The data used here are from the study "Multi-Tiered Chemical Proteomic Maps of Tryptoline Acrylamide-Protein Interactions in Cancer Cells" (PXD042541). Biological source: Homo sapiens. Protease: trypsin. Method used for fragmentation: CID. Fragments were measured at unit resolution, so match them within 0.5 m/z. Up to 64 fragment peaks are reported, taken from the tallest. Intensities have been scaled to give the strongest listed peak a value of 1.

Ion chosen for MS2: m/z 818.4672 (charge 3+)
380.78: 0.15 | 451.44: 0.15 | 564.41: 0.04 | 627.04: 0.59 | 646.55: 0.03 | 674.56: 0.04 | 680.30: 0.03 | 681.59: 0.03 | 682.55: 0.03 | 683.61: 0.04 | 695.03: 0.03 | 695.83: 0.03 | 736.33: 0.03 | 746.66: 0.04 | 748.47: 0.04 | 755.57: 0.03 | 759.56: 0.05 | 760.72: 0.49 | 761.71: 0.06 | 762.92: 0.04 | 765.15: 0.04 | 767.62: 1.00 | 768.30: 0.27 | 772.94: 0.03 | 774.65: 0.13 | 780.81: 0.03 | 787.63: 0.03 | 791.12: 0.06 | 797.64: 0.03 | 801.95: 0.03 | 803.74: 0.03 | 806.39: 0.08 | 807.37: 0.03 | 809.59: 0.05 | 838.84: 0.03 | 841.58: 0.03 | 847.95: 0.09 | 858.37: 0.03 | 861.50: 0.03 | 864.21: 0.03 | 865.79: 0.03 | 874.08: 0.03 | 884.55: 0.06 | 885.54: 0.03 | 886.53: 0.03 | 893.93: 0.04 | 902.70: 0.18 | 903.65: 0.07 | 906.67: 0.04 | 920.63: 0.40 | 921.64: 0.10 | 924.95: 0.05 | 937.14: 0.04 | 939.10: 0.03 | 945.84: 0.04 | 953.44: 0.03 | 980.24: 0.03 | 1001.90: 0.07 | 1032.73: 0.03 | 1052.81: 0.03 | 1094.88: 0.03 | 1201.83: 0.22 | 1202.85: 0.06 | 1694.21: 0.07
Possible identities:
1. TSSTDLSDIPALPANPIPVIK(tmtpro) 90%
PTMs: a TMTpro tag on K21
Chemical formula: C104[13C]7H186N24[15N]2O35
Monoisotopic mass: 2452.3749 Da
Source protein: Poly(A) polymerase alpha (PAPOLA, P51003)
Species: Homo sapiens
Precursor neutral mass: 2452.380 Da
Interpreted peaks:
| m/z | ion |
|---|---|
| 451.44 | y1 |
| 627.04 | y9²⁺ |
| 683.61 | y10²⁺ |
| 760.72 | y4 |
| 761.71 | y4+i |
| 767.62 | y12²⁺ |
| 791.12 | b16²⁺ |
| 902.70 | b9-H2O |
| 903.65 | b9-H2O+i |
| 920.63 | b9 |
| 921.64 | b9+i |
| 945.84 | b19²⁺ |
| 1201.83 | b12 |
| 1202.85 | b12+i |
| 1694.21 | b17 |